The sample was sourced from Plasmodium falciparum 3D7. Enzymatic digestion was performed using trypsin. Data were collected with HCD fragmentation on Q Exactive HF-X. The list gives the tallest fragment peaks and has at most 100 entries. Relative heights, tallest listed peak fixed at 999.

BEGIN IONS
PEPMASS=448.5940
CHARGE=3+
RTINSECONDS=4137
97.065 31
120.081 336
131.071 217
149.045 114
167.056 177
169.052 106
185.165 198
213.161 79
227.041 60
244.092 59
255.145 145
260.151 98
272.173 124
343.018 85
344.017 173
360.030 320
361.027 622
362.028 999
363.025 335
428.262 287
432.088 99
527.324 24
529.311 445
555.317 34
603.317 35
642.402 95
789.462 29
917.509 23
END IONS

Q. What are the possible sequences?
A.
- VIVDGAFITGVPR [0.99]

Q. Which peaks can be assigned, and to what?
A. 120.081 = immonium F, 185.165 = a2, 213.161 = b2, 244.092 = int. DGA, 255.145 = y2-NH3, 272.173 = y2, 428.262 = y4, 527.324 = a6, 529.311 = y5, 555.317 = b6, 642.402 = y6, 789.462 = y7

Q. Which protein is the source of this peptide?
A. 60S ribosomal protein L14, putative (PF3D7_1431700, Q8ILE8), residues 54 to 66.

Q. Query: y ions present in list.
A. y2, y4, y5, y6 and y7.

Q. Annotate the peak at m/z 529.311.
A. m/z 529.311, ion y5, the last 5 residues (TGVPR), charge 1+.

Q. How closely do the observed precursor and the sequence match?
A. The expected m/z is 448.5942, making the error -0.5 ppm.